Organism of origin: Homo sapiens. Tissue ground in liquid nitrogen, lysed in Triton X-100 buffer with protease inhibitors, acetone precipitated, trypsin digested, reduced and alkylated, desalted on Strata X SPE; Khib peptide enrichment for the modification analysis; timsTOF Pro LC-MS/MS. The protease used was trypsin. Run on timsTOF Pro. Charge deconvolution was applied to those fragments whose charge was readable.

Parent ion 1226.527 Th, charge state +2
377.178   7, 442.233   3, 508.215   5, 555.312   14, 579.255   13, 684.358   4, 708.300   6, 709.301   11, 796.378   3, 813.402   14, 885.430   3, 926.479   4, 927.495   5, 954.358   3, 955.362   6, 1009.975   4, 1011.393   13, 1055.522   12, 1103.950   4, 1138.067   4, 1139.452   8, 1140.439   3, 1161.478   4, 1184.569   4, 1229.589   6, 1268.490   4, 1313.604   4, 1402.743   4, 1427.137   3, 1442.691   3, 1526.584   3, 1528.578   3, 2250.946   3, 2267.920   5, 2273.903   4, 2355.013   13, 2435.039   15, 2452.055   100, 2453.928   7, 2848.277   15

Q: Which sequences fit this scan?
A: {"IAQLEEELEEEQGN[Deamidated]MEAMSDR": "95%"}

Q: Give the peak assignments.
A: 2452.055: prec | 813.402: b7 | 555.312: b5 | 1011.393: y9 | 579.255: y5 | 1055.522: b9 | 1139.452: y10 | 377.178: y3 | 708.300: y6 | 508.215: y4 | 2267.920: y19 | 1161.478: y20-NH3 2+ | 1184.569: b10 | 1313.604: b11 | 684.358: b6 | 1268.490: y11 | 926.479: b8 | 442.233: internal AQLE | 1526.584: y13 | 954.358: y8 | 796.378: b7-NH3 | 2250.946: y19-NH3

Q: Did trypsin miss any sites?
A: None were missed.